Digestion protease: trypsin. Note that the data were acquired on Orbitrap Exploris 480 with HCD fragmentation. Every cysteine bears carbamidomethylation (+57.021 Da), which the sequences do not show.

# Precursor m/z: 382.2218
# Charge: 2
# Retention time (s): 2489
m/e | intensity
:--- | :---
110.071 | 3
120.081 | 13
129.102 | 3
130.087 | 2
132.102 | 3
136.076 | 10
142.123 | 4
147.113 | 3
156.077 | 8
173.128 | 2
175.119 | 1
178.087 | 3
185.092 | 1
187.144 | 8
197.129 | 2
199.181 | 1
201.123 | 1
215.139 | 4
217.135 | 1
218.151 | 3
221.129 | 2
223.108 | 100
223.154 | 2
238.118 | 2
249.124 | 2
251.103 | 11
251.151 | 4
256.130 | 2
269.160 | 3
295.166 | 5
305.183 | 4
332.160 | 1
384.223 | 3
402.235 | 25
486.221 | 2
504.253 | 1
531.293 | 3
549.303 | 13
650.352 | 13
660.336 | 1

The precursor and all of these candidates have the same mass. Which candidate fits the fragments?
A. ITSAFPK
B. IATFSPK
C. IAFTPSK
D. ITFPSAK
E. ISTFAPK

Choice D, ITFPSAK.

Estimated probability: 0.99
Marked peaks: 402.235 is y4, 120.081 is immonium F, 650.352 is y6, 549.303 is y5, 187.144 is a2, 215.139 is b2, 305.183 is y3, 129.102 is y1-H2O, 147.113 is y1, 218.151 is y2, 531.293 is y5-H2O, 384.223 is y4-H2O, 197.129 is b2-H2O, 238.118 is PSA-H2O internal, 256.130 is PSA internal, 130.087 is y1-NH3, 201.123 is y2-NH3, 332.160 is FPS internal